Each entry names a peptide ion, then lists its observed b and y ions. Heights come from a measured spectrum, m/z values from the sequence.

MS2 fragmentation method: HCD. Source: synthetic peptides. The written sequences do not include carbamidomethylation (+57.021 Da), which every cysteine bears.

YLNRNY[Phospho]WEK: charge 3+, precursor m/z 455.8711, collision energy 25
147.113	90	y1
276.155	30	y2
277.155	50	b2
462.235	30	y3
488.208	40	y6^2
545.229	999	y7^2
545.729	290	b7^2
601.771	909	y8^2
819.307	10	y5

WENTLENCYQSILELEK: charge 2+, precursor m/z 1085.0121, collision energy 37
147.113	430	y1
276.155	500	y2
316.129	999	b2
389.239	689	y3
430.172	380	b3
518.282	609	y4
531.220	160	b4
631.366	829	y5
644.304	80	b5
744.450	230	y6
773.346	40	b6
831.482	390	y7
887.389	40	b7
959.541	110	y8
1122.604	140	y9
1282.635	80	y10
1396.678	70	y11
1525.720	70	y12
1638.804	30	y13

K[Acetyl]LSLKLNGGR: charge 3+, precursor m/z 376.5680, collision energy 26
175.119	70	y1
284.197	160	b2
289.162	170	y3
322.696	460	y6^2
371.229	120	b3
379.238	170	y7^2
403.205	440	y4
422.754	999	y8^2
479.296	440	y9^2
484.313	20	b4
516.289	629	y5
644.384	340	y6
757.468	50	y7
844.500	20	y8

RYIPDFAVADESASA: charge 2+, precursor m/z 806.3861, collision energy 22
177.087	440	y2
248.124	170	y3
320.172	40	b2
335.156	170	y4
432.224	70	b7^2
433.256	999	b3
464.199	80	y5
481.758	310	b8^2
517.277	250	b9^2
574.790	250	b10^2
579.226	130	y6
639.312	480	b11^2
645.336	140	b5
650.263	350	y7
682.828	330	b12^2
718.346	160	b13^2
749.331	130	y8
761.862	430	b14^2
792.404	210	b6
820.368	60	y9
863.441	430	b7
962.509	959	b8
967.437	20	y10
1033.547	430	b9
1148.573	190	b10
1179.516	310	y12
1277.616	210	b11
1364.648	160	b12
1435.685	140	b13

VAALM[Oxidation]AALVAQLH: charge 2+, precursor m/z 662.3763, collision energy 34
156.077	999	y1
171.113	639	b2
242.150	839	b3
269.161	350	y2
355.234	190	b4
397.219	120	y3
468.257	460	y4
502.269	80	b5
567.325	290	y5
573.307	80	b6
644.344	80	b7
680.409	240	y6
751.446	240	y7
757.428	40	b8
822.483	340	y8
969.519	180	y9
1082.603	50	y10

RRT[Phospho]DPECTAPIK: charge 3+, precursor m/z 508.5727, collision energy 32
147.113	290	y1
157.108	10	b2^2
247.615	160	b3^2
260.197	20	y2
305.129	999	b4^2
313.210	30	b2
357.250	160	y3
418.177	20	b6^2
428.287	50	y4
458.234	70	y8^2
498.192	50	b7^2
529.334	20	y5
548.716	130	b8^2
584.234	330	b9^2
609.250	100	b4
632.761	40	b10^2
689.365	70	y6
818.408	20	y7
915.460	490	y8
1167.461	30	b9